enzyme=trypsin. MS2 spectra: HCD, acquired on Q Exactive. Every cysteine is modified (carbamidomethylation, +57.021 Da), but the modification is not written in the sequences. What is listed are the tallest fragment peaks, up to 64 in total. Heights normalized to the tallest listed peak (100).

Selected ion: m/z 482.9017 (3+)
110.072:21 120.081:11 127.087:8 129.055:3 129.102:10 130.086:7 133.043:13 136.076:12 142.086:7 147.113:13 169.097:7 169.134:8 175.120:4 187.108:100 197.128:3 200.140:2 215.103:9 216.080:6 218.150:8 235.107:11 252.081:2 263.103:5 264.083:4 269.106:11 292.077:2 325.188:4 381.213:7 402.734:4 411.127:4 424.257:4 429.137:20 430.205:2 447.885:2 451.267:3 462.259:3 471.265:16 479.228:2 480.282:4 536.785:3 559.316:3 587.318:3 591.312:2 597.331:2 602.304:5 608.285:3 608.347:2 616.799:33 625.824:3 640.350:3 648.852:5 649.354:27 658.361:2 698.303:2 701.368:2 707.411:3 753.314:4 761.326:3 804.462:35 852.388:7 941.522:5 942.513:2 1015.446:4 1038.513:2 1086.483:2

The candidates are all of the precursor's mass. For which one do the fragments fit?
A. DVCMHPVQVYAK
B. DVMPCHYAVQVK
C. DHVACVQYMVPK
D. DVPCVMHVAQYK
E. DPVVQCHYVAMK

The peptide is DVCMHPVQVYAK (A).

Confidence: 0.99
Matched peaks:
110.072  Imm-H
129.102  y1-H2O+
130.086  y1-NH3+
133.043  Imm-C(cam)
136.076  Imm-Y
147.113  y1+
169.134  internal PV-CO
187.108  a2+
197.128  internal PV
200.140  y2-H2O+
215.103  b2+
218.150  y2+
235.107  internal YA
264.083  internal CM-CO
269.106  internal MH
292.077  internal CM
325.188  internal PVQ
381.213  y3+
402.734  y7++
424.257  internal PVQV
429.137  internal CMH
471.265  y8++
480.282  y4+
536.785  y9++
587.318  internal PVQVY
591.312  y5-NH3+
608.285  y10-NH3++
608.347  y5+
616.799  y10++
658.361  internal PVQVYA
707.411  y6+
804.462  y7+
941.522  y8+